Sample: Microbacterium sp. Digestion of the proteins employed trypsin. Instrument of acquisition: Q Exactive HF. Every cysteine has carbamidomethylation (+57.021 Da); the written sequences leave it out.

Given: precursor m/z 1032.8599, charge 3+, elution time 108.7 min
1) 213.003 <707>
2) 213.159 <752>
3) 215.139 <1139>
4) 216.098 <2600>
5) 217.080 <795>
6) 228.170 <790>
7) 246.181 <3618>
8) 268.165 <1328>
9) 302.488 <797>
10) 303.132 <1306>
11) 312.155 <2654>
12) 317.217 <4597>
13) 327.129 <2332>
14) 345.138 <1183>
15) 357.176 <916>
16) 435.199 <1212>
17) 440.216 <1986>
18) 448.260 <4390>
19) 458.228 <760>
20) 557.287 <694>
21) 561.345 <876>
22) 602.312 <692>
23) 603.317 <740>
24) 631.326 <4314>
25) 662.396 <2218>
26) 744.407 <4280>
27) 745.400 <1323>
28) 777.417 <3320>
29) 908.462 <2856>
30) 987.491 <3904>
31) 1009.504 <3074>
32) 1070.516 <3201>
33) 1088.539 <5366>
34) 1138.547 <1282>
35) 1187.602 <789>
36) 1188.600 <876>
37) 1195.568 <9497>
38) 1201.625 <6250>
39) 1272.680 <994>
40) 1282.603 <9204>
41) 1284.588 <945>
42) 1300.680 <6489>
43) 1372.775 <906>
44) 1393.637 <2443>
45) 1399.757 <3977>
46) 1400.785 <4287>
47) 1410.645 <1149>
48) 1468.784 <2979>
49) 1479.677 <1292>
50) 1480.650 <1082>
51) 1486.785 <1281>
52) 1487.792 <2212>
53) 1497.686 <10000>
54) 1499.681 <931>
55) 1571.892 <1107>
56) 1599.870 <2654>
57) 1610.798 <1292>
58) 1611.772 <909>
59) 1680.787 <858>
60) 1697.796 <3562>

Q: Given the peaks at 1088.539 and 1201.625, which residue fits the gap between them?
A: Measured gap 113.086 versus residue mass 113.084: a match to leucine or isoleucine (L/I).

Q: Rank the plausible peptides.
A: YRDPVIGADTLVVSISQSGETMDTLMAVK - 99%

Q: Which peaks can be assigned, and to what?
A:
internal VI 213.159
internal TL 215.139
internal SQ 216.098
internal DT 217.080
y2-H2O+ 228.170
y2+ 246.181
internal SQS 303.132
internal DPV 312.155
y3+ 317.217
internal GADT 345.138
internal IGAD 357.176
b3+ 435.199
y4+ 448.260
y5+ 561.345
b5+ 631.326
y6+ 662.396
b6+ 744.407
y7+ 777.417
y8+ 908.462
b9+ 987.491
y9+ 1009.504
b10-H2O+ 1070.516
b10+ 1088.539
y10+ 1138.547
y11+ 1195.568
b11+ 1201.625
y12+ 1282.603
b12+ 1300.680
y13-NH3+ 1393.637
b13+ 1399.757
y13+ 1410.645
b14-H2O+ 1468.784
y14-H2O+ 1479.677
y14-NH3+ 1480.650
b14+ 1486.785
b14+ isotope 1487.792
y14+ 1497.686
b15+ 1599.870
y15+ 1610.798
y16-NH3+ 1680.787
y16+ 1697.796

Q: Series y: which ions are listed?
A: y2, y3, y4, y5, y6, y7, y8, y9, y10, y11, y12, y13, y14, y15 and y16.

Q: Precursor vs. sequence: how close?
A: The expected m/z is 1032.8579, making the error +1.9 ppm.